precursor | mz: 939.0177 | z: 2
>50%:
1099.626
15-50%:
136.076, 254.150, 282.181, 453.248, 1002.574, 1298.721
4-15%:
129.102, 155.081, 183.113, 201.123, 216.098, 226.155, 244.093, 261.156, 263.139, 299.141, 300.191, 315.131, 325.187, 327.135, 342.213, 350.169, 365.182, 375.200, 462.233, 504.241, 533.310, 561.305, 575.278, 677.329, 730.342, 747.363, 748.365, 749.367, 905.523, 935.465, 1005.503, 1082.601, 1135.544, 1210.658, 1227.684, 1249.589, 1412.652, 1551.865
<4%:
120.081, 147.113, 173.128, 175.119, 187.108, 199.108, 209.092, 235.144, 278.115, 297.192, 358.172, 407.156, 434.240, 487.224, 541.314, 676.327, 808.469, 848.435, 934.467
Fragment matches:
175.119	y1
199.108	a2
209.092	b2-H2O
254.150	VPG internal
325.187	PGVA internal
453.248	PGVAQ internal
462.233	b5-H2O
541.314	y5
561.305	b6-H2O
808.469	y8
905.523	y9
1002.574	y10
1082.601	y11-NH3
1099.626	y11
1210.658	y12-NH3
1227.684	y12
1298.721	y13
1551.865	y16
Best match: EPVPGVAQPPPPVAPTPAR
Chance of being right: 98%
Modifications: none
Chemical formula: C86H137N23O24
Intensity explained: 44%
Cleavages seen: 9 of 18
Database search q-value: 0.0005
Measured neutral mass: 1876.021 Da

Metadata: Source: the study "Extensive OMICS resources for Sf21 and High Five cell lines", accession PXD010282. The study's record names Spodoptera frugiperda and Trichoplusia ni. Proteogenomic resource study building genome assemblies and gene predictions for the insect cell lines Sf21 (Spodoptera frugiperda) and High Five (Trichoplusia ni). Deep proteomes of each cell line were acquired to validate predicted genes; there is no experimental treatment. The sample: strain: Sf21; material: cells; extract: tryptic peptides, high pH reversed-phase prefractionated; method: MaxQuant Andromeda peak list, HCD FTMS. Digestion: trypsin. Charge deconvolution was applied to those fragments whose charge was readable.